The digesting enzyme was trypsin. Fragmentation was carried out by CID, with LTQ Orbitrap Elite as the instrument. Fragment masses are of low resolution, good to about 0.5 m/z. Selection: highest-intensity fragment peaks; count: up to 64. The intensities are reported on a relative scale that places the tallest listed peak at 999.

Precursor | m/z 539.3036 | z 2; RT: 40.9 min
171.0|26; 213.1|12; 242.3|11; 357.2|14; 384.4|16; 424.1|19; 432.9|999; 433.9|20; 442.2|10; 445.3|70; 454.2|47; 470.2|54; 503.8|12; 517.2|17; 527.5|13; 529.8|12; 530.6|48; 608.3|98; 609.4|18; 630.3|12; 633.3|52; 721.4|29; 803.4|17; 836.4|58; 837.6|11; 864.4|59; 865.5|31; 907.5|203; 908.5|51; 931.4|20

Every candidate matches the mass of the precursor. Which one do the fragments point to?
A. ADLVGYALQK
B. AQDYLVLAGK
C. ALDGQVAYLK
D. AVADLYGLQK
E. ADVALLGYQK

D, which is AVADLYGLQK. Matching the b and y ions to the spectrum gives 3 for A, 3 for B, 4 for C, 14 for D and 7 for E.

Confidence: confident
Peak labels:
m/z 171.0: b2+
m/z 357.2: b4+
m/z 445.3: y4+
m/z 454.2: y8++
m/z 470.2: b5+
m/z 608.3: y5+
m/z 609.4: y5+ isotope
m/z 633.3: b6+
m/z 721.4: y6+
m/z 803.4: b8+
m/z 836.4: y7+
m/z 837.6: y7+ isotope
m/z 907.5: y8+
m/z 908.5: y8+ isotope
m/z 931.4: b9+